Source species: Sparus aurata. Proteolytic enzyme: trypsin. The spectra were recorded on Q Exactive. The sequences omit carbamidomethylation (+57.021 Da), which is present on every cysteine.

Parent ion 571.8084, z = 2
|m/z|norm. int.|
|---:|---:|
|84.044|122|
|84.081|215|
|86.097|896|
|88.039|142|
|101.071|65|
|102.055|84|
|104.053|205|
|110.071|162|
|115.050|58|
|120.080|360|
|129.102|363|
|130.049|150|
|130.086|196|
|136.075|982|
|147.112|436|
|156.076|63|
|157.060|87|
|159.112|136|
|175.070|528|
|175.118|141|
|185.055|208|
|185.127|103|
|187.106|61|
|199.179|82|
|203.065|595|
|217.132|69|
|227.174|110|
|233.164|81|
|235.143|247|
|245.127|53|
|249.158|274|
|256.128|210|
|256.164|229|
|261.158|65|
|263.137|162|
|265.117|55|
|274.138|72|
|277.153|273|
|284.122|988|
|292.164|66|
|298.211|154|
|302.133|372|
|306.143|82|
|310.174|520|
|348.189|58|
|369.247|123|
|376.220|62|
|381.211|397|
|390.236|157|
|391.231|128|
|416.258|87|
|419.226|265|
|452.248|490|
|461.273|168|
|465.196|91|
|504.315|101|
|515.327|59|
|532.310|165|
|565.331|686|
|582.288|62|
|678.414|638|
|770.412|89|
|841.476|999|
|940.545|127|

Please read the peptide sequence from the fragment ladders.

Precursor (2+) at m/z 571.8084: neutral mass 1141.602 Da.

With water plus a proton (19.018) as the starting point, the y ladder from the C-terminus reads:
y1 147.112: +128.094 = K
y2 310.174: +163.062 = Y
y3 381.211: +71.037 = A
y4 452.248: +71.037 = A
y5 565.331: +113.083 = L/I
y6 678.414: +113.083 = L/I
y7 841.476: +163.062 = Y
y8 940.545: +99.069 = V
What remains between the final y ion and the whole peptide (MH+)? 202.06 = a gap that fits A + M, or D + S (order open)

The b series is read from the N-terminus and starts from a proton (1.007):
b2 203.065: +202.058 = a gap that fits A + M, or D + S (order open)
b3 302.133: +99.068 = V
b4 465.196: +163.063 = Y

The steps fix <gap 202.058>VYLLAAYK, where a mass stands for residues that they leave open. Mass does not tell L from I, so L stands for either.

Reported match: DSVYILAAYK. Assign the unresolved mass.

The gap of 202.058 is DS, calculated 202.059.
The peptide's calculated mass is 1141.602 Da.

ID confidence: 99%
Matched peaks: immonium K-NH3 (84.081), immonium L/I (86.097), a1 (88.039), y1-H2O (129.102), y1-NH3 (130.086), immonium Y (136.075), y1 (147.112), internal-SV-CO (159.112), a2 (175.070), b2-H2O (185.055), internal-LA (185.127), internal-SV (187.106), internal-IL-CO (199.179), b2 (203.065), internal-IL (227.174), internal-VY-CO (235.143), internal-YI-CO (249.158), internal-LAA (256.164), internal-VY (263.137), a3 (274.138), internal-YI (277.153), b3-H2O (284.122), y2-H2O (292.164), internal-ILA (298.211), b3 (302.133), internal-AAY (306.143), y2 (310.174), internal-ILAA (369.247), internal-VYI (376.220), y3 (381.211), internal-YIL (390.236), internal-LAAY (419.226), y4 (452.248), internal-YILA (461.273), b4 (465.196), y5 (565.331), y6 (678.414), y7 (841.476), y8 (940.545)